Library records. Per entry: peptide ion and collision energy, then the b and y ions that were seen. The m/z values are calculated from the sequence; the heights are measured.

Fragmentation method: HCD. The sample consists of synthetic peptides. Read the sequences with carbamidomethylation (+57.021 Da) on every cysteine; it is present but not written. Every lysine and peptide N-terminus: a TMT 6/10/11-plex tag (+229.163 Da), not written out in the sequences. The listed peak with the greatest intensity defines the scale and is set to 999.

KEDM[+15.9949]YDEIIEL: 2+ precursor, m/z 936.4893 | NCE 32
1) (261.145,20) "y(2)+"
2) (374.229,20) "y(3)+"
3) (571.302,20) "b(5)++"
4) (587.428,20) "b(1)+"
5) (628.815,310) "b(6)++"
6) (693.337,999) "b(7)++"
7) (716.471,10) "b(2)+"
8) (749.879,659) "b(8)++"
9) (806.421,210) "b(9)++"
10) (831.498,50) "b(3)+"
11) (870.942,110) "b(10)++"
12) (1256.623,10) "b(6)+"
13) (1385.666,30) "b(7)+"
14) (1498.750,20) "b(8)+"

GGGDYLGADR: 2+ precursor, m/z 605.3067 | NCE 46
1) (175.119,709) "y(1)+"
2) (287.192,50) "b(1)+"
3) (290.146,40) "y(2)+"
4) (344.213,30) "b(2)+"
5) (361.183,20) "y(3)+"
6) (401.235,50) "b(3)+"
7) (418.204,80) "y(4)+"
8) (516.262,999) "b(4)+"
9) (531.289,50) "y(5)+"
10) (679.325,350) "b(5)+"
11) (694.352,260) "y(6)+"
12) (792.409,50) "b(6)+"
13) (849.430,70) "b(7)+"
14) (920.468,10) "b(8)+"
15) (923.422,20) "y(9)+"

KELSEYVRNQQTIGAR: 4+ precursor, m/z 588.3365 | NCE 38
1) (175.119,999) "y(1)+"
2) (294.218,230) "b(1)++"
3) (303.178,307) "y(3)+"
4) (358.739,999) "b(2)++"
5) (415.281,538) "b(3)++"
6) (416.262,230) "y(4)+"
7) (458.797,230) "b(4)++"
8) (488.626,77) "b(8)+++"
9) (517.309,538) "y(5)+"
10) (523.318,845) "b(5)++"
11) (569.326,154) "b(10)+++"
12) (604.850,692) "b(6)++"
13) (612.012,230) "b(11)+++"
14) (645.368,307) "y(6)+"
15) (645.695,307) "b(12)+++"
16) (653.355,230) "y(11)++"
17) (654.384,384) "b(7)++"
18) (683.390,154) "b(13)+++"
19) (702.397,384) "b(14)+++"
20) (717.876,154) "y(12)++"
21) (726.076,384) "b(15)+++"
22) (761.392,307) "y(13)++"
23) (773.426,230) "y(7)+"
24) (817.934,307) "y(14)++"
25) (882.455,154) "y(15)++"
26) (887.469,230) "y(8)+"

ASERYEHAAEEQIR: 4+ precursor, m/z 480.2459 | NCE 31
1) (175.119,130) "y(1)+"
2) (288.203,70) "y(2)+"
3) (337.195,30) "b(4)++"
4) (368.187,669) "b(7)+++"
5) (373.196,20) "y(6)++"
6) (388.239,10) "b(2)+"
7) (391.867,270) "b(8)+++"
8) (415.546,170) "b(9)+++"
9) (416.262,140) "y(3)+"
10) (418.727,20) "b(5)++"
11) (458.560,120) "b(10)+++"
12) (477.244,10) "y(8)++"
13) (483.248,539) "b(6)++"
14) (501.574,50) "b(11)+++"
15) (517.282,20) "b(3)+"
16) (544.260,20) "b(12)+++"
17) (545.304,270) "y(4)+"
18) (551.778,999) "b(7)++"
19) (587.296,190) "b(8)++"
20) (622.815,100) "b(9)++"
21) (674.347,420) "y(5)+"
22) (687.336,70) "b(10)++"
23) (745.384,310) "y(6)+"
24) (751.857,40) "b(11)++"
25) (815.887,20) "b(12)++"
26) (816.421,80) "y(7)+"
27) (965.489,10) "b(6)+"

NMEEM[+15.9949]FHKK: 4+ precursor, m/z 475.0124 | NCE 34
1) (290.869,120) "y(3)+++"
2) (339.892,40) "y(4)+++"
3) (344.213,90) "b(1)+"
4) (367.270,260) "y(2)++"
5) (376.276,130) "y(1)+"
6) (388.904,40) "y(5)+++"
7) (431.918,20) "y(6)+++"
8) (435.800,430) "y(3)++"
9) (474.932,340) "y(7)+++"
10) (475.254,999) "b(2)+"
11) (509.334,280) "y(4)++"
12) (582.852,40) "y(5)++"
13) (604.296,140) "b(3)+"
14) (647.373,30) "y(6)++"
15) (733.339,120) "b(4)+"
16) (880.374,20) "b(5)+"
17) (1027.443,10) "b(6)+"

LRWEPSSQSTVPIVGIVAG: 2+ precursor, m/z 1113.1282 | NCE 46
1) (147.076,149) "y(2)+"
2) (343.254,313) "b(1)+"
3) (499.355,477) "b(2)+"
4) (650.846,999) "b(9)++"
5) (685.435,149) "b(3)+"
6) (701.370,612) "b(10)++"
7) (750.904,179) "b(11)++"
8) (814.477,775) "b(4)+"
9) (998.562,119) "b(6)+"
10) (1085.594,179) "b(7)+"
11) (1213.653,149) "b(8)+"
12) (1300.685,134) "b(9)+"
13) (1401.732,179) "b(10)+"

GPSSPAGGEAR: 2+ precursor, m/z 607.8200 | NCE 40
1) (175.119,599) "y(1)+"
2) (246.156,999) "y(2)+"
3) (287.192,440) "b(1)+"
4) (471.276,130) "b(3)+"
5) (558.308,450) "b(4)+"
6) (657.331,170) "y(7)+"
7) (726.398,110) "b(6)+"
8) (744.363,130) "y(8)+"
9) (783.420,120) "b(7)+"
10) (831.396,70) "y(9)+"
11) (840.441,140) "b(8)+"
12) (928.448,210) "y(10)+"
13) (969.484,290) "b(9)+"